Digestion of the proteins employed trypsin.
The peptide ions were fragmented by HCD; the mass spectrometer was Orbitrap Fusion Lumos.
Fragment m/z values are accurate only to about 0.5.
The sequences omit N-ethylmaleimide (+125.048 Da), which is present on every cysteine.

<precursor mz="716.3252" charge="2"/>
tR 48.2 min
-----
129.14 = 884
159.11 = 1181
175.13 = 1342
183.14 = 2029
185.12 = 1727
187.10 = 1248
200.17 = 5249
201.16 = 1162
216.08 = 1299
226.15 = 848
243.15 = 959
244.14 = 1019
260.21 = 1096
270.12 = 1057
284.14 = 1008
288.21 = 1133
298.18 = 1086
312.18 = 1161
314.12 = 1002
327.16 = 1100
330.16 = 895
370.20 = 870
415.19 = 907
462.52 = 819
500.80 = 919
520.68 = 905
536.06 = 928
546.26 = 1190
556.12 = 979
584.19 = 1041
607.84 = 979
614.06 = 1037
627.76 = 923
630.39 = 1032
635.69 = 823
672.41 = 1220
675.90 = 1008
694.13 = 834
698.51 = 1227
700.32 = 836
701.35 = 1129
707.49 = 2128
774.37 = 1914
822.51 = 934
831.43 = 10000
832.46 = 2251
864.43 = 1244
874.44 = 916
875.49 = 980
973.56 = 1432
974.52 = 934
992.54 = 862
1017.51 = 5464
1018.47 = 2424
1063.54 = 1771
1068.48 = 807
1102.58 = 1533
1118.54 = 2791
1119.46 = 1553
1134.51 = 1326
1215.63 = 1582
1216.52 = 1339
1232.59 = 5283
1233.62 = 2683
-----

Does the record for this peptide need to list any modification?
None to report.

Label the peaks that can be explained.
175.13 -> y1 | 288.21 -> y2 | 546.26 -> y5 | 774.37 -> y6 | 831.43 -> y7 | 1017.51 -> y8 | 1118.54 -> y9 | 1232.59 -> y10 | 200.17 -> b2 | 314.12 -> b3 | 415.19 -> b4 | 183.14 -> b2-NH3 | 584.19 -> b5-NH3 | 707.49 -> precursor-H2O++ | 159.11 -> imm. W | 832.46 -> y7 isotope | 1018.47 -> y8 isotope | 1119.46 -> y9 isotope | 1233.62 -> y10 isotope

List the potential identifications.
AQNTWGCGNSLR 99%

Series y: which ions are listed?
y1, y2, y5, y6, y7, y8, y9 and y10.

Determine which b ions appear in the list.
b2, b3 and b4.

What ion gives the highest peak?
m/z 831.43 is identified as y7, representing the last 7 residues (GCGNSLR), charge 1+.